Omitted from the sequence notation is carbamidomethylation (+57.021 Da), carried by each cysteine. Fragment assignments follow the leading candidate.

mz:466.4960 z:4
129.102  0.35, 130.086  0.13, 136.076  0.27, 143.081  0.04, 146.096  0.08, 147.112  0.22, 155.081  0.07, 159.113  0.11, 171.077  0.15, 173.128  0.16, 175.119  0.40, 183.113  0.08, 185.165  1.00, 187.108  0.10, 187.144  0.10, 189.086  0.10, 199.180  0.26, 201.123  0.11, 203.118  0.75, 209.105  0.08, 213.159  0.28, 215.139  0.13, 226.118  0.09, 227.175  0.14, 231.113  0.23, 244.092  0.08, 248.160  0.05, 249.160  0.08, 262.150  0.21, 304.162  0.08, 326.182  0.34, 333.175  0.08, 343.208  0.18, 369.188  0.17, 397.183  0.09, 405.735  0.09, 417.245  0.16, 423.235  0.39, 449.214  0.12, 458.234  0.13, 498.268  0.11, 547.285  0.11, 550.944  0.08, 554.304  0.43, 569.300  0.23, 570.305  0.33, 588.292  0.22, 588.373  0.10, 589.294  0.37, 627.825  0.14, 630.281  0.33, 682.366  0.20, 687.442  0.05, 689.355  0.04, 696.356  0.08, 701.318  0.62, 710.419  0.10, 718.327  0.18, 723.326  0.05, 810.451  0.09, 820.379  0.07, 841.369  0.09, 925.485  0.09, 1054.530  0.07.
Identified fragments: [(175.119, "y1 +R"), (304.162, "y2 +E"), (417.245, "y3 +L"), (554.304, "y4 +H"), (682.366, "y5 +Q"), (810.451, "y6 +K"), (405.735, "y6 2+"), (925.485, "y7 +D"), (1054.530, "y8 +E"), (627.825, "y10 2+ +SL"), (550.944, "y14 3+"), (213.159, "b2 +VI"), (696.356, "b7"), (333.175, "y5-NH3 2+"), (185.165, "a2"), (397.183, "int. STAH")]
Peptide: VISTAHSLEDKQHLER
Posterior probability: 0.90
Other contenders: nothing close
Monoisotopic mass: 1861.9646 Da
Precursor mass error: -5.2 ppm
Intensity explained: 28%
Backbone bonds with an ion: 11 of 15
Protein: Quinone oxidoreductase-like protein 1 (Cryzl1, Q921W4)
Protein positions: 172-187
Species: Mus musculus

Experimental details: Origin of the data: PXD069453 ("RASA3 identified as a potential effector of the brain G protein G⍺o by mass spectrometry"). Sample origin: Mus musculus. The protease here was trypsin. Instrument | Q Exactive Plus.